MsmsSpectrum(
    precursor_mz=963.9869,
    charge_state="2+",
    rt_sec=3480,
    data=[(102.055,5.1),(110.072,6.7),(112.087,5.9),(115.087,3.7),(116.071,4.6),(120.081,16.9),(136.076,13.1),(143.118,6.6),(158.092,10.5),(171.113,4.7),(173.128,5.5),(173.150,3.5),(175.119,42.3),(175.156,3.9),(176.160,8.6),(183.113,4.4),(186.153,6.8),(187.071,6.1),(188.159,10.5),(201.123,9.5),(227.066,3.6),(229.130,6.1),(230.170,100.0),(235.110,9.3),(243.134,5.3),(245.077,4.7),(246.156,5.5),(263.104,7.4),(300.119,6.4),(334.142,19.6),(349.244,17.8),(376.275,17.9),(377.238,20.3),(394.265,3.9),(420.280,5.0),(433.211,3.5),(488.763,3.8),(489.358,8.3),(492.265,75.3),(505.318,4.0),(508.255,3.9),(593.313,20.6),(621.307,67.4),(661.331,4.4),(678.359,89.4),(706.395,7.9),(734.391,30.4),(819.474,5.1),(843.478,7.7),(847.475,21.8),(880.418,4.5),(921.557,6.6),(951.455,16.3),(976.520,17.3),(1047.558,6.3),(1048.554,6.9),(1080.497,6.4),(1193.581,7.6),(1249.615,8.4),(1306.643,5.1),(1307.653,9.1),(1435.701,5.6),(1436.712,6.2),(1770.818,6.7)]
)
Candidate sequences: {"(tmt)-FDEILEASDGIM(diox)VAR": "90%"}
Mods: a TMT 6/10/11-plex tag on the N-terminus and dioxidation on M12 | Mass error: -0.8 ppm | Share of listed intensity explained: 80% | Backbone bonds with an ion: 12 of 14 | Measured neutral mass: 1925.959 Da | Order taken from the database: S8-D9, M12-V13
Annotation: y1 +R 175.119; y2 +A 246.156; y4 +M(diox)V 508.255; y6 +GI 678.359; y8 +SD 880.418; y9 +A 951.455; y10 +E 1080.497; y11 +L 1193.581; y13 +EI 1435.701; b1 +(tmt)-F 377.238; b2 +D 492.265; b3 +E 621.307; b4 +I 734.391; b5 +L 847.475; b6 +E 976.520; b7 +A 1047.558; b9 +SD 1249.615; b10 +G 1306.643; y1-NH3 158.092; y2-NH3 229.130; y6-NH3 661.331; a1 349.244; a3 593.313; a4 706.395; int. GI-CO 143.118; int. GI 171.113; int. DE-H2O 227.066; int. M(diox)V-CO 235.110; int. EI 243.134; int. DE 245.077; int. M(diox)V 263.104; int. GIM(diox) 334.142; int. GIM(diox)V 433.211; immonium E 102.055; immonium R-NH3 112.087; immonium F 120.081; tag ion 230.170; b7 13C 1048.554; y13 13C 1436.712

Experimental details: Source organism: Mus musculus. Recorded for this sample: strain: C57BL/6 background; material: tibialis anterior muscle; health: mixed: healthy and Duchenne muscular dystrophy models; time: 16 weeks of age; multiplexed genotypes: wild type, mdx, mdx52 (3 mice each); fraction: IEF fraction 08. Digestion: trypsin. Spectra from Q Exactive, fragmentation method HCD.